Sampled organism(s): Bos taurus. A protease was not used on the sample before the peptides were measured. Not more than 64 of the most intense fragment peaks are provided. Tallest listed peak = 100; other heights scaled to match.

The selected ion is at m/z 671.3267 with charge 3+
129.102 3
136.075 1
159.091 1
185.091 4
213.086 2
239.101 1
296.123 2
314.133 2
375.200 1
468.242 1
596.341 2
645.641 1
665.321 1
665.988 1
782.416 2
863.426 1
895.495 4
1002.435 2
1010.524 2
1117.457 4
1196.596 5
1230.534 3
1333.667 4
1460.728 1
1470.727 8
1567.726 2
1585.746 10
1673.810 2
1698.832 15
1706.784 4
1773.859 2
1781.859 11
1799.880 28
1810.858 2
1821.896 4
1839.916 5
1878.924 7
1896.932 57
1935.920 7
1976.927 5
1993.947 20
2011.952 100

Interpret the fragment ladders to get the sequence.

Given a precursor m/z of 671.3267 and a charge of 3+, the neutral mass equals 2010.958 Da.

y series from the C-terminal end, starting value H2O + H+ (19.018):
y2 239.101: +220.083 = a mass that would fit G + Y
y4 468.242: +229.141 = a mass that would fit K + T
y5 596.341: +128.099 = K
y6 782.416: +186.075 = W
y7 895.495: +113.079 = L/I
y8 1010.524: +115.029 = D
y9 1196.596: +186.072 = W
y10 1333.667: +137.071 = H
y11 1470.727: +137.060 = H
y12 1585.746: +115.019 = D
y13 1698.832: +113.086 = L/I
y14 1799.880: +101.048 = T
y15 1896.932: +97.052 = P
Taking the last y ion from MH+ leaves 115.03 = D

Starting from a proton (1.007), the b series reads from the N-terminus:
b2 213.086: +212.079 = a mass that would fit D + P
b3 314.133: +101.047 = T
b(n) 1002.435: +688.302 = a gap, not read here
b(n) 1117.457: +115.022 = D
b(n) 1230.534: +113.077 = L/I
b(n) 1773.859: +543.325 = a gap, not read here
Whole peptide (MH+, less water) minus the last b ion: 220.10 = a mass that would fit G + Y

Reading, N- to C-terminus: DPTLDHHWDLWK<229.141><220.083> (unresolved stretches are given as masses). L is written for L/I.

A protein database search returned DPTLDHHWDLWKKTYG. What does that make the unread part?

KT accounts for the 229.141 gap (calc. 229.143).
YG accounts for the 220.083 gap (calc. 220.085).
Whole peptide: calculated 2010.959 Da, measured 2010.958.

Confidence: 0.99
What each peak is:
imm Y 136.075
imm W 159.091
a2 185.091
b2 213.086
y2 239.101
b3-H2O 296.123
b3 314.133
y4 468.242
y5 596.341
precursor-H2O+++ 665.321
y6 782.416
y7 895.495
b8 1002.435
y8 1010.524
b9 1117.457
y9 1196.596
b10 1230.534
y10 1333.667
y11 1470.727
y12-H2O 1567.726
y12 1585.746
y13 1698.832
b14 1773.859
y14-H2O 1781.859
y14 1799.880
y15-H2O 1878.924
y15 1896.932
precursor 2011.952